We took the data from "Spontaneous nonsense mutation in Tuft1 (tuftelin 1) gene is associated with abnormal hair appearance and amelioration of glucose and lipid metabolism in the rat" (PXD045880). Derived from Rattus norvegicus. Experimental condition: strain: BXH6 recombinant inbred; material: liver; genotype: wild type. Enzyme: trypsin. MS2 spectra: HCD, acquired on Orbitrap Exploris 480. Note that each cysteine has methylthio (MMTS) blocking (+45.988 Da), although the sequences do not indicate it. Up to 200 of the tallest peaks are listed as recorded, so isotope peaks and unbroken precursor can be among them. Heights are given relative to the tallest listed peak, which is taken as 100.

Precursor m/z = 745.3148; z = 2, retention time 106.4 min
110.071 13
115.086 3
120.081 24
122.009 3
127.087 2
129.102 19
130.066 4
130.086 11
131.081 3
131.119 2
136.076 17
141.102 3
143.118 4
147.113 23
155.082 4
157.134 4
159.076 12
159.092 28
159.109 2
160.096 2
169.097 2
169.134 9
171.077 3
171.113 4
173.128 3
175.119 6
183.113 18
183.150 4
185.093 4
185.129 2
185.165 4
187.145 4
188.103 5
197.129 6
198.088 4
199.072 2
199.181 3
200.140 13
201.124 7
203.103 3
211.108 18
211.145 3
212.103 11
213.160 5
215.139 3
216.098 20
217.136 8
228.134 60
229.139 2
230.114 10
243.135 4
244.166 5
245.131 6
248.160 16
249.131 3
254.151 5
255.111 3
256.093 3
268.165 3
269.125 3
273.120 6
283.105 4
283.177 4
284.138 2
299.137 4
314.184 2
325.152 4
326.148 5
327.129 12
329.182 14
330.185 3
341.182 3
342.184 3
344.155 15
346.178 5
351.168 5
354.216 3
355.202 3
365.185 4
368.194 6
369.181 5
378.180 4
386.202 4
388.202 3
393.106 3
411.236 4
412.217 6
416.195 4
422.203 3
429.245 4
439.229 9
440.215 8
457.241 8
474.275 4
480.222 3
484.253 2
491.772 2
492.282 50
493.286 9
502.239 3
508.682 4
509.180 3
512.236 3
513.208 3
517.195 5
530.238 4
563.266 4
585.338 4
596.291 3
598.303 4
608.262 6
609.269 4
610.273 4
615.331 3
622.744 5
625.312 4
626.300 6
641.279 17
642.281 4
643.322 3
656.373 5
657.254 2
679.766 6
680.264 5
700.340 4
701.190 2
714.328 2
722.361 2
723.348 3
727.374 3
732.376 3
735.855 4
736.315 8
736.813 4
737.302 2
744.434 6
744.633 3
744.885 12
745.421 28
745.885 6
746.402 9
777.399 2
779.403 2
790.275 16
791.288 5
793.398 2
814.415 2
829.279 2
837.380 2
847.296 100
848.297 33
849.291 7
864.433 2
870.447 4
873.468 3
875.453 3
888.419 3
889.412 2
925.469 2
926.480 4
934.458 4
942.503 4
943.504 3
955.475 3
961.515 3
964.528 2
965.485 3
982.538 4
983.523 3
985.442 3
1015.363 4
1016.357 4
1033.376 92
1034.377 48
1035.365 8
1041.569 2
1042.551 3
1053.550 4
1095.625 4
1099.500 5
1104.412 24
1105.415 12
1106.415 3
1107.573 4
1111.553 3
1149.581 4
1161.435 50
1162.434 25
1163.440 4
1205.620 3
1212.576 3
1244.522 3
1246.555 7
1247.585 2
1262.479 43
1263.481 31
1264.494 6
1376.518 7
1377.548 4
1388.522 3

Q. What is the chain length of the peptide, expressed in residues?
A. Residue count: 13.

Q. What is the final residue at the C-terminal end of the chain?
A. Residue: lysine (K).

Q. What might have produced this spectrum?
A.
* LNTGAWGCCPFTK, very strong

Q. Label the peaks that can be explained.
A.
ion	m/z
y1	147.113
y2	248.160
y4	492.282
y5	641.279
y6	790.275
y7	847.296
y8	1033.376
y8(2+)	517.195
y9	1104.412
y10	1161.435
y11	1262.479
y12	1376.518
b2	228.134
b3	329.182
b4	386.202
b5	457.241
b6	643.322
b7	700.340
y1-H2O	129.102
y1-NH3	130.086
y4-H2O	474.275
y7-H2O	829.279
y8-H2O	1015.363
y8-NH3(2+)	508.682
y11-H2O(2+)	622.744
y12-H2O(2+)	679.766
b2-NH3	211.108
b4-H2O	368.194
b5-H2O	439.229
b5-NH3	440.215
b6-H2O	625.312
a2	200.140
a5	429.245
int TG-CO	131.081
int TG	159.076
int NT-CO	188.103
int NT-H2O	198.088
int TGA-H2O	212.103
int NT	216.098
int TGA	230.114
int NTG-H2O	255.111
int NTG	273.120
int NTGA	344.155
int PFT	346.178
int WGC	393.106
int TGAW	416.195
imm F	120.081
imm W	159.092
imm W M+1	160.096
b2 M+1	229.139
b3 M+1	330.185
y4 M+1	493.286
y8-NH3(2+) M+1	509.180
y5 M+1	642.281
y12-H2O(2+) M+1	680.264
y7 M+1	848.297
y8 M+1	1034.377
y9 M+1	1105.415
y9 M+2	1106.415
y10 M+1	1162.434
y10 M+2	1163.440
y11 M+1	1263.481
y11 M+2	1264.494

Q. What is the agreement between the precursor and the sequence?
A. Taking 745.3084 as the calculated m/z, the error equals +8.6 ppm.